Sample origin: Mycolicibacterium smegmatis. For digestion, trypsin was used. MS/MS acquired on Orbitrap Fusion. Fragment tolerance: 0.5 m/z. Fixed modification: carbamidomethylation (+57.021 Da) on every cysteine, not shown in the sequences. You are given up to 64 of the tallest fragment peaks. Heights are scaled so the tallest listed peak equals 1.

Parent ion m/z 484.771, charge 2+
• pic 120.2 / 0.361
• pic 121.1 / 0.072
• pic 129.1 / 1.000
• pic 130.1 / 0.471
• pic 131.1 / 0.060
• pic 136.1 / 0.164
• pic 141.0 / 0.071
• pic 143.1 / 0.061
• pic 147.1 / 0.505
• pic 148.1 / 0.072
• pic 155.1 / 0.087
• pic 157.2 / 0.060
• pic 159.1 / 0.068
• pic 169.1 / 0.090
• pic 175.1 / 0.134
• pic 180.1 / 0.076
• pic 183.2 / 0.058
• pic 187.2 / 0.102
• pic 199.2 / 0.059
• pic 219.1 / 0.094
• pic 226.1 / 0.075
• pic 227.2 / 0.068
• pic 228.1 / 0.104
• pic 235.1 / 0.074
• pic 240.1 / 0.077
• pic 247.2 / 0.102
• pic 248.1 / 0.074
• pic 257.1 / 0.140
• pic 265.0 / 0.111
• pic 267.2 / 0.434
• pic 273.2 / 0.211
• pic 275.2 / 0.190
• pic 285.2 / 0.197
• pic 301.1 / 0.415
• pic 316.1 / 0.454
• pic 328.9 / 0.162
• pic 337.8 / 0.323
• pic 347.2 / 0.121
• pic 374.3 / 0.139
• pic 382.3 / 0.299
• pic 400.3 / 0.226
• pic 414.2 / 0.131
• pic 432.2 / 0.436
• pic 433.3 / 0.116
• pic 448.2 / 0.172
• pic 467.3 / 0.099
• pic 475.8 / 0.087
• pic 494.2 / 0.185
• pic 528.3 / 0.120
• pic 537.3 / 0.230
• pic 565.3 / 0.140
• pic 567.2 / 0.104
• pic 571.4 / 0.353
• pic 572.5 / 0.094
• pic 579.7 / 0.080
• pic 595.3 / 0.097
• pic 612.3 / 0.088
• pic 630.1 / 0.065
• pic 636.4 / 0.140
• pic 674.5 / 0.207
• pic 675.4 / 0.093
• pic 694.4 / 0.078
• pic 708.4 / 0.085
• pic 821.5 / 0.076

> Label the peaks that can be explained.
129.1: y1-H2O
136.1: imm Y
147.1: y1
257.1: y2-H2O
267.2: a2
275.2: y2
337.8: y5++
374.3: y3
414.2: b3-H2O
432.2: b3
433.3: b3 13C
475.8: p-H2O++
537.3: y4
567.2: a4
595.3: b4
674.5: y5
675.4: y5 13C
694.4: b5
821.5: y6

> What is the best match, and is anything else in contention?
FFHYVKK
Confidence: 99%

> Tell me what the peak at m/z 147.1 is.
The ion y1 accounts for m/z 147.1: the last residue (K), charge 1+.

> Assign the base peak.
m/z: 129.1 | Ion: y1-H2O | Description: the last residue (K), charge 1+ after loss of water

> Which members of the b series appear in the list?
b3, b4 and b5.